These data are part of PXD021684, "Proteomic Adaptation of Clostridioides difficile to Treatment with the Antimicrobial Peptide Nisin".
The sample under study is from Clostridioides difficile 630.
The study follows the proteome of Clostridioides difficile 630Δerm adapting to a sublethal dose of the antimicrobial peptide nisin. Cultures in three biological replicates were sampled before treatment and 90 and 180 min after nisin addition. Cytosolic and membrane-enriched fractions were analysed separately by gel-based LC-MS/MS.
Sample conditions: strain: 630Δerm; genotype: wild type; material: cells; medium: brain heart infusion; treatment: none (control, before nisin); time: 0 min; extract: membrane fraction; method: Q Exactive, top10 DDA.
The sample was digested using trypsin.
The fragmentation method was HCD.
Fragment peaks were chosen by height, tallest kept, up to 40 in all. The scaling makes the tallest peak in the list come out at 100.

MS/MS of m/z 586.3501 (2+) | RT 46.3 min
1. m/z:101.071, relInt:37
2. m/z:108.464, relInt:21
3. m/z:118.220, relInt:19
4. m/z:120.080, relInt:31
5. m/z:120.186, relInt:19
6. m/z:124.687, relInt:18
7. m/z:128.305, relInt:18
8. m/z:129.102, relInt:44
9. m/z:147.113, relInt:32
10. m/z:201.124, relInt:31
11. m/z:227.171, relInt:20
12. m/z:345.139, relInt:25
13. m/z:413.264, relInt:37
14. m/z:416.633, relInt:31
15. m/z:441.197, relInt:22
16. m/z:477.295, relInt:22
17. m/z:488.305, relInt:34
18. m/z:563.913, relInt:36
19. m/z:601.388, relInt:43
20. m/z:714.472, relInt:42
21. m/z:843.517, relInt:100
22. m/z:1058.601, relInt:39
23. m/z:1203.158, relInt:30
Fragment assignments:
mz,ion
147.113,y1 +K
488.305,y4 +EVI
601.388,y5 +L
714.472,y6 +I
843.517,y7 +E
1058.601,y9 +SQ
201.124,b2 +IS
129.102,y1-18
413.264,y7-18^2+
441.197,b4-17
345.139,int. SQE
101.071,immonium Q
Ranked matches:
* ISQEILEVIK: high, 99%
PTMs: none
Elemental formula: C53H94N12O17
Theoretical neutral mass: 1170.6860 Da
Explained intensity: 65%
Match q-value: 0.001
Taxon: Clostridioides difficile